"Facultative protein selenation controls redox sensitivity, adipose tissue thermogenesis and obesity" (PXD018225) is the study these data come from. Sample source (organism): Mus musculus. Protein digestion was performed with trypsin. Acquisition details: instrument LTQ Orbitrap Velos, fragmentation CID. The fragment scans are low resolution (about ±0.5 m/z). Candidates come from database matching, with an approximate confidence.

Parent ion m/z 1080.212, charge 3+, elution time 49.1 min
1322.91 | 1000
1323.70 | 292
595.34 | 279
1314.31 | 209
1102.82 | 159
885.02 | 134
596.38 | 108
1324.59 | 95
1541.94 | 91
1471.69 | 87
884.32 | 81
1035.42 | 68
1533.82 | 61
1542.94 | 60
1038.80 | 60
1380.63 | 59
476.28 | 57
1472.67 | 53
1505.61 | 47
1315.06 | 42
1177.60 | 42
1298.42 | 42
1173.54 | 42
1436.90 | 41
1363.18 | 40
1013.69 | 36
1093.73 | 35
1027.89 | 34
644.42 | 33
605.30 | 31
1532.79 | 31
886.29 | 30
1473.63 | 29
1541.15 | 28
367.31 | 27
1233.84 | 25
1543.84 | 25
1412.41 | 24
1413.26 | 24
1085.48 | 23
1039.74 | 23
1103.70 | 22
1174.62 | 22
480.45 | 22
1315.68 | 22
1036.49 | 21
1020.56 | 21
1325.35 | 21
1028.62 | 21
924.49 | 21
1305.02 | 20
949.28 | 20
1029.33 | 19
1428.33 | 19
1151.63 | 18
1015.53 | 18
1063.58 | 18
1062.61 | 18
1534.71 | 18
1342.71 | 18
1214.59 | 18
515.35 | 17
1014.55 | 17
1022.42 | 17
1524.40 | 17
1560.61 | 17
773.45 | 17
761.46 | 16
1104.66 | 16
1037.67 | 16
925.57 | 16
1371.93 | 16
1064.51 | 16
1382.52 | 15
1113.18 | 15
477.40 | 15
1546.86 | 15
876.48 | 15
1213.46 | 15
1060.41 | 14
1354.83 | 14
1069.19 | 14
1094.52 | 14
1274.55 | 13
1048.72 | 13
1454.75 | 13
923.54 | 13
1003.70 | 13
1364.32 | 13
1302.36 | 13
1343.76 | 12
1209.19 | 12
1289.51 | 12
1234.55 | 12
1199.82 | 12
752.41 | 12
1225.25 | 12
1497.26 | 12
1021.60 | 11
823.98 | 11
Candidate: [TMT6plex]-HLDPNNDEK[TMT6plex]MDEEQAQIEEVLQR
Confidence in the match: 99%
Could also be: n/a
Calculated mass: 3237.5978 Da | Bond coverage: 12 of 22 | From protein: Utrophin (Utrn, E9Q6R7) | Neutral mass: 3237.614 Da | Order taken from the database: P4-D7, E8-D11, A15-Q16, E19-V20, L21-Q22
Peak labels: y5 at 644.42; y7 at 886.29; y9 at 1085.48; y12 at 1471.69; y16++ at 1102.82; y20++ at 1322.91; y22++ at 1436.90; b1 at 367.31; b2 at 480.45; b3 at 595.34; b7 at 1035.42; b11++ at 884.32; b13++ at 1013.69; b17++ at 1233.84; b20++ at 1412.41; b22++ at 1532.79; b3 isotope at 596.38; b7 isotope at 1036.49; y12 isotope at 1472.67